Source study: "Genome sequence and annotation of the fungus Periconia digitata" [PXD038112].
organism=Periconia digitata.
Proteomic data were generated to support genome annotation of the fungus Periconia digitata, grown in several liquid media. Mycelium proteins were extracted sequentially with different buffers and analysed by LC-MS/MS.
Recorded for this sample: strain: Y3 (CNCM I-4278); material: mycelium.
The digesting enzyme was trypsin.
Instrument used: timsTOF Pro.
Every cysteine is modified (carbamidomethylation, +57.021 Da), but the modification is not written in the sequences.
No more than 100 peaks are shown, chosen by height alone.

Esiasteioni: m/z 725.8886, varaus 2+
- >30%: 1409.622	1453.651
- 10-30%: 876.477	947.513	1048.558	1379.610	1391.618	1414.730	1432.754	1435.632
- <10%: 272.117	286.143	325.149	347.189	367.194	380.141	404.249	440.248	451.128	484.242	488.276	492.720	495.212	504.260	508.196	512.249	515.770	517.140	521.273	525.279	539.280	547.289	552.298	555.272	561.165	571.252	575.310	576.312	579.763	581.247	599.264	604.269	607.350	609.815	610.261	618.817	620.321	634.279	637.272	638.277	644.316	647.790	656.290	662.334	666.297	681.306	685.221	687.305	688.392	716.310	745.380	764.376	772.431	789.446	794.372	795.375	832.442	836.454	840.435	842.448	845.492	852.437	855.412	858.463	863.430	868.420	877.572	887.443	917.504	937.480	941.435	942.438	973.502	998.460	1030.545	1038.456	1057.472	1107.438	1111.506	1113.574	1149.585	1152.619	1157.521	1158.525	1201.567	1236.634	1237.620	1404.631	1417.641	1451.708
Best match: TLSTTASTLSALER
Probability: 99%
Mods: none | Chemical formula: C60H107N17O24 | Precursor mass error: -3.3 ppm | Backbone bonds with an ion: 9 of 13 | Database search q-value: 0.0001 | Protein: CN hydrolase domain-containing protein (PDIGIT_LOCUS9534, A0A9W4UI82) | Neutral mass: 1449.763 Da
Fragment assignments:
y4: 488.276
b5: 504.260
y10-H2O(2+): 515.770
b6: 575.310
b6+i: 576.312
y12-H2O(2+): 609.815
y12(2+): 618.817
b7-H2O: 644.316
b7: 662.334
y6: 688.392
b8-H2O: 745.380
y7-NH3: 772.431
y7: 789.446
b9-H2O: 858.463
b9: 876.477
y9: 947.513
y10-H2O: 1030.545
y10: 1048.558
y11: 1149.585
y12: 1236.634